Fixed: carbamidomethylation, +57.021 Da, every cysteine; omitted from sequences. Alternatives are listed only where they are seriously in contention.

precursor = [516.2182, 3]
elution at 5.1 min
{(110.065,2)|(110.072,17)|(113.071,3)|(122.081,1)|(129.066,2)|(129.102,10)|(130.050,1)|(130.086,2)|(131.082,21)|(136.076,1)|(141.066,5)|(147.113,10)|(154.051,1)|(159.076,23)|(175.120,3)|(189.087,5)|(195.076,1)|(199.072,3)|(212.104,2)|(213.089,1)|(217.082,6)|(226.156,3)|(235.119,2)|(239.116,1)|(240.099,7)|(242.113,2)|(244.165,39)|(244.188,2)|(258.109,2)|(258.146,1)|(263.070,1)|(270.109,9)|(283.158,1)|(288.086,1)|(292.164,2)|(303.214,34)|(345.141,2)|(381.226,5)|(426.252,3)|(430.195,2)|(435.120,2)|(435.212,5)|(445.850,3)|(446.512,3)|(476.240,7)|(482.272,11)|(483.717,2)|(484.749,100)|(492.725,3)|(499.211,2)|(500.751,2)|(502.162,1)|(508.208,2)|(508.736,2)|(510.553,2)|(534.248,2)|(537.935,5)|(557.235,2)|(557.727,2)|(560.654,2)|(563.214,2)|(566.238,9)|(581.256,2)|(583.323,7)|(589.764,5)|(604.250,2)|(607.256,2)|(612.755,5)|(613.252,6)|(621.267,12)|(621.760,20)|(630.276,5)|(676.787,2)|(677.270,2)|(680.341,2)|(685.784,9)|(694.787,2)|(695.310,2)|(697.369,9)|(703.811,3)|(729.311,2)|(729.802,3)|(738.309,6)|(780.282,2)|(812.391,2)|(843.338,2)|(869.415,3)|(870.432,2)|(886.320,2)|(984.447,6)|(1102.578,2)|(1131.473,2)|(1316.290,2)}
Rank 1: ASEQM(ox)DGDNTTHPK, 99%
Chemical formula: C60H95N19O27S; Monoisotopic mass: 1545.6366 Da; Explained intensity: 56%; Protein match: G patch domain-containing protein 8 (GPATCH8, Q9UKJ3); Location: 416-429; Observed mass: 1545.633 Da; Order taken from the database: none
Peaks accounted for: 147.113 -> y_1, 244.165 -> y_2, 381.226 -> y_3, 482.272 -> y_4, 583.323 -> y_5, 292.164 -> y_5 2+, 697.369 -> y_6, 812.391 -> y_7, 869.415 -> y_8, 435.212 -> y_8 2+, 984.447 -> y_9, 492.725 -> y_9 2+, 1131.473 -> y_10, 566.238 -> y_10 2+, 630.276 -> y_11 2+, 694.787 -> y_12 2+, 738.309 -> y_13 2+, 159.076 -> b_2, 563.214 -> b_5, 129.102 -> y_1-H2O, 130.086 -> y_1-NH3, 226.156 -> y_2-H2O, 283.158 -> y_5-H2O 2+, 680.341 -> y_6-NH3, 483.717 -> y_9-H2O 2+, 557.235 -> y_10-H2O 2+, 557.727 -> y_10-NH3 2+, 621.267 -> y_11-H2O 2+, 621.760 -> y_11-NH3 2+, 685.784 -> y_12-H2O 2+, 729.311 -> y_13-H2O 2+, 729.802 -> y_13-NH3 2+, 141.066 -> b_2-H2O, 270.109 -> b_3-H2O, 131.082 -> a_2, 510.553 -> precursor-NH3 3+, 189.087 -> SE-CO internal, 199.072 -> SE-H2O internal, 217.082 -> SE internal, 235.119 -> HP internal, 239.116 -> TH internal, 240.099 -> EQ-H2O internal, 258.109 -> EQ internal, 263.070 -> M(ox)D internal, 345.141 -> SEQ internal, 435.120 -> M(ox)DGD internal, 110.072 -> H immonium

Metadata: The analysed material came from Homo sapiens. Sample conditions: strain: U2OS; extract: His10-SUMO-2 conjugate purification (denaturing). Digestion protease: trypsin. How were the ions fragmented? By HCD.